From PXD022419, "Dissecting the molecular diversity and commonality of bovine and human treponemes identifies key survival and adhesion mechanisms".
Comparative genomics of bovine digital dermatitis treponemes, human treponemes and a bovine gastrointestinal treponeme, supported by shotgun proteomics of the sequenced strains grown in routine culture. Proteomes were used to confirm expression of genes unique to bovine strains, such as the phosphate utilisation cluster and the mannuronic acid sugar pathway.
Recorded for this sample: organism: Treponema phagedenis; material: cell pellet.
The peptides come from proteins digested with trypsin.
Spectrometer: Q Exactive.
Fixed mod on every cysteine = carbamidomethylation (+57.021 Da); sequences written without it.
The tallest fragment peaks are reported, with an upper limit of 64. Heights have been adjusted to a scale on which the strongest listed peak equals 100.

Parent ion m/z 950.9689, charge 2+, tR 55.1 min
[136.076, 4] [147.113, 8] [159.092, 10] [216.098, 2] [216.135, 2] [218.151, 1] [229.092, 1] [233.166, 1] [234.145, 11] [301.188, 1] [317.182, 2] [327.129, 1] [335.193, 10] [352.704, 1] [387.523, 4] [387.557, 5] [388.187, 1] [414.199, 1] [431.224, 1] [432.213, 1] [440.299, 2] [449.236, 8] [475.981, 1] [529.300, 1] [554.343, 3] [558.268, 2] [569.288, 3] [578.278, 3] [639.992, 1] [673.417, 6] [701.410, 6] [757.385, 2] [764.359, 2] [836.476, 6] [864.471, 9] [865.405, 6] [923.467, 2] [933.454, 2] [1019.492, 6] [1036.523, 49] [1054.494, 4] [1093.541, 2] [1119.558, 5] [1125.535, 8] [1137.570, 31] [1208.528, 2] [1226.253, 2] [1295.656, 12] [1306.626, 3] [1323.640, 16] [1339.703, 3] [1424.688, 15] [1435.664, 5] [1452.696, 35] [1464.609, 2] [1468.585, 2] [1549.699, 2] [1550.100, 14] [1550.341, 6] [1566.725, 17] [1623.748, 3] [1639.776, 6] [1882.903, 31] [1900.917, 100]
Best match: RGILNFYGDTWENTSK, 0.99
Chemical formula: C85H125N23O27
Monoisotopic mass: 1899.9115 Da
Matched intensity: 78%
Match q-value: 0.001
Assignments: y1 = 147.11, y2 = 234.15, y3 = 335.19, y4 = 449.24, y5 = 578.28, y6 = 764.36, y7 = 865.41, b4 = 440.30, b5 = 554.34, b6 = 701.41, b7 = 864.47, b9 = 1036.52, b10 = 1137.57, b10²⁺ = 569.29, b11 = 1323.64, b12 = 1452.70, b13 = 1566.73, y2-H2O = 216.14, y3-H2O = 317.18, y4-H2O = 431.22, y4-NH3 = 432.21, b9-NH3 = 1019.49, b10-H2O = 1119.56, b11-NH3 = 1306.63, b12-NH3 = 1435.66, b13-NH3 = 1549.70, a6 = 673.42, a7 = 836.48, a11 = 1295.66, a12 = 1424.69, precursor = 1900.92, internal NT = 216.10, imm. Y = 136.08, imm. W = 159.09